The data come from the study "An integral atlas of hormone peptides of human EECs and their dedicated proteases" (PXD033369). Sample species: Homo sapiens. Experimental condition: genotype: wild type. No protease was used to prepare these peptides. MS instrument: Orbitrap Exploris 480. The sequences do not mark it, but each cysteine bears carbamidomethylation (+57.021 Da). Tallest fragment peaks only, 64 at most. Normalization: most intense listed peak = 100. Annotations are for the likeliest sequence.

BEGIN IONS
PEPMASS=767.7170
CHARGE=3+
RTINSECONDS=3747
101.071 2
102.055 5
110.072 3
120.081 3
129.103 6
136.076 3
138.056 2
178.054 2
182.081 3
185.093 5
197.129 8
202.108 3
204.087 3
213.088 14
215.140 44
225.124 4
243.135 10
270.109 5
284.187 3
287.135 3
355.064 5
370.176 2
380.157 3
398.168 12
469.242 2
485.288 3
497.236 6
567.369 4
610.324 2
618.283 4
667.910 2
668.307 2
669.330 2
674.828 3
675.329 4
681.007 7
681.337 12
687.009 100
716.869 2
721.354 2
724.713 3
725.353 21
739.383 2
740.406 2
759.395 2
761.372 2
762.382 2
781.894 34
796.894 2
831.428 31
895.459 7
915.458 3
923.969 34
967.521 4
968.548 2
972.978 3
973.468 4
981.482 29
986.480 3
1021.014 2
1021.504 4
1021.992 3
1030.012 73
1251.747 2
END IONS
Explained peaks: 618.283 y10++, 674.828 y11++ +I, 725.353 y12++ +T, 781.894 y13++ +I, 831.428 y14++ +V, 895.459 y15++ +Q, 923.969 y16++ +G, 981.482 y17++ +D, 1030.012 y18++ +P, 687.009 y18+++, 243.135 b2+ +EL, 915.458 y16-NH3++, 972.978 y17-NH3++, 1021.504 y18-NH3++, 225.124 b2-H2O+, 721.354 b7-H2O+, 102.055 a1+, 215.140 a2+, 185.093 PD-CO internal, 213.088 PD internal, 270.109 PDG internal, 398.168 PDGQ internal, 497.236 PDGQV internal, 610.324 PDGQVI internal, 101.071 imm. Q, 120.081 imm. F, 675.329 y11++ M+1
Peptide call: ELPDGQVITIGNERFRCPEA (strong)
Mods: only the fixed ones
Chemical formula: C98H157N29O33S
Calculated monoisotopic mass: 2300.1219 Da
Backbone bonds with an ion: 9 of 19
Stretches of unproven order: E1-L2, G11-A20